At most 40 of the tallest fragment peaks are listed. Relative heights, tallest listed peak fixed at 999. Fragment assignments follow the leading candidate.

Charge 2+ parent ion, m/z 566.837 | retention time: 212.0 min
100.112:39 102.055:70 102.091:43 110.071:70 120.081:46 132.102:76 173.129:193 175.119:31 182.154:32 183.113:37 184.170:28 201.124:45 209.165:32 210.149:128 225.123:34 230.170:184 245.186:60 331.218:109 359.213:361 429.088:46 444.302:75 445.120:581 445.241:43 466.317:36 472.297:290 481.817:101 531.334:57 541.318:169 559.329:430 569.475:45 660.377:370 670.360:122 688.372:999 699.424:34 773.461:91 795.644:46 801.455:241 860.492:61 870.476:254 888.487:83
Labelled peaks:
132.102 y1
245.186 y2
359.213 b1
472.297 b2
559.329 b3
688.372 b4
801.455 b5
888.487 b6
541.318 b3-18
670.360 b4-18
870.476 b6-18
331.218 a1
444.302 a2
531.334 a3
660.377 a4
773.461 a5
860.492 a6
173.129 internal-LS-28
183.113 internal-LS-18
201.124 internal-LS
102.055 Imm-E
230.170 tag ion
Rank 1: [TMT6plex]-ELSELSLL, 0.99
Mods: a TMT 6/10/11-plex tag on the N-terminus | Formula: C48[13C]4H90N9[15N]O17 | Calculated monoisotopic mass: 1131.6590 Da | Share of listed intensity explained: 76% | Protein match: Prostatic acid phosphatase (ACP3, P15309) | Organism: Homo sapiens | Observed mass: 1131.659 Da | Specificity: one end was not made by the enzyme

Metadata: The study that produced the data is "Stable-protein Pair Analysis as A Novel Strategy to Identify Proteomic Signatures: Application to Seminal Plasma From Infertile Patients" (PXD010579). The sample was obtained from Homo sapiens. Experimental condition: material: seminal plasma. The peptides result from digestion with trypsin. Instrument: LTQ Orbitrap Velos, HCD.